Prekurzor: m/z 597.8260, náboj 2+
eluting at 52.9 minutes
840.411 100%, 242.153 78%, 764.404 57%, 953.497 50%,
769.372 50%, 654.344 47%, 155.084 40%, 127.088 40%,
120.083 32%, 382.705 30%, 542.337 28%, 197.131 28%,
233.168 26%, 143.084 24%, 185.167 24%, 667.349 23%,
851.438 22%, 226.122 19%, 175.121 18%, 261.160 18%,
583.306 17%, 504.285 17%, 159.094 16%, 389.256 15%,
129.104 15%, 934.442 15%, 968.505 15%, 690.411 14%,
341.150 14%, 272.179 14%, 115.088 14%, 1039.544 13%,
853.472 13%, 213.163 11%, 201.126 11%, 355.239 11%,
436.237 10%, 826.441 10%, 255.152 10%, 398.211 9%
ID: AAVIADAFFNR
Confidence: 0.99
Modifications: none | Formula: C55H83N15O15 | Precursor mass error: +15.2 ppm | Matched intensity: 48% | Bond coverage: 8 of 10 | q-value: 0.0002 | Neutral mass: 1193.637 Da | Order not fixed by the main ion series: F9-N10
Peak identities: 115.088 a_2, 120.083 immonium F, 143.084 b_2, 175.121 y_1, 185.167 int(VI-CO), 213.163 int(VI), 242.153 b_3, 355.239 b_4, 436.237 y_3, 583.306 y_4, 654.344 y_5, 769.372 y_6, 840.411 y_7, 953.497 y_8

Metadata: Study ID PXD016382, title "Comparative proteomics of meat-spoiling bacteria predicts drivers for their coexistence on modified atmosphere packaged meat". Recorded for this sample: material: bacterial cells; medium: meat simulation medium; time: exponential growth phase. The digest was prepared with trypsin. For these measurements the instrument was Q Exactive HF-X and fragmentation was done by HCD.